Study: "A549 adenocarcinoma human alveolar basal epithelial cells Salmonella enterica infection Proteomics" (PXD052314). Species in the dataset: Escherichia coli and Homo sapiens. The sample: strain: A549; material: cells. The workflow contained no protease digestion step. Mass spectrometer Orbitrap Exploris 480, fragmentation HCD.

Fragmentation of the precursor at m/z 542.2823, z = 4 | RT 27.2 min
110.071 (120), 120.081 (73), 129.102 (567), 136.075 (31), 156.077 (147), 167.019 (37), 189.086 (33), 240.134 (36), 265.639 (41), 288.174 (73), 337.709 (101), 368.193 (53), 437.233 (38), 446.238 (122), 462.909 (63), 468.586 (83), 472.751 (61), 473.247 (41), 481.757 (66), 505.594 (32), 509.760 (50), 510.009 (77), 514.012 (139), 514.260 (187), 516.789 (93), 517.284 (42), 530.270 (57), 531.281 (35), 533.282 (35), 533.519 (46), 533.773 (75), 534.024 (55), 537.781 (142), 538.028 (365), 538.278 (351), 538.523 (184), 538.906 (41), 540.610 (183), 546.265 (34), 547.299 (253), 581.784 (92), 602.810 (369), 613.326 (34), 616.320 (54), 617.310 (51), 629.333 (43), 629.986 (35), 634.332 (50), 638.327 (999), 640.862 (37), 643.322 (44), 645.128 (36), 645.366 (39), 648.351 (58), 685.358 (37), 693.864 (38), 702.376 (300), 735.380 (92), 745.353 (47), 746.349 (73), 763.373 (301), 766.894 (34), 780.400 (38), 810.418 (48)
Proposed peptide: KRFDSEKAGDREVQRTML
Match confidence: good, 90%
PTMs: none
Elemental formula: C90H152N30O30S
Calculated mass: 2165.1011 Da
Mass error: -0.5 ppm
Share of listed intensity explained: 62%
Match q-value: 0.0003
Protein match: 26S proteasome regulatory subunit 6A (PSMC3, P17980)
Protein positions: 294-311
Neutral mass: 2165.100 Da
Assigned peaks: 648.35 = y(5), 516.79 = y(8)++, 602.81 = y(10)++, 638.33 = y(11)++, 702.38 = y(12)++, 468.59 = y(12)+++, 766.89 = y(13)++, 810.42 = y(14)++, 540.61 = y(14)+++, 547.30 = b(4), 634.33 = b(5), 763.37 = b(6), 446.24 = b(7)++, 481.76 = b(8)++, 693.86 = y(12)-NH3++, 530.27 = b(4)-NH3, 265.64 = b(4)-NH3++, 616.32 = b(5)-H2O, 617.31 = b(5)-NH3, 746.35 = b(6)-NH3, 437.23 = b(7)-H2O++, 472.75 = b(8)-H2O++, 473.25 = b(8)-NH3++, 735.38 = a(6), 537.78 = precursor-H2O++++, 538.03 = precursor-NH3++++, 120.08 = F immonium, 538.28 = precursor-NH3++++ iso1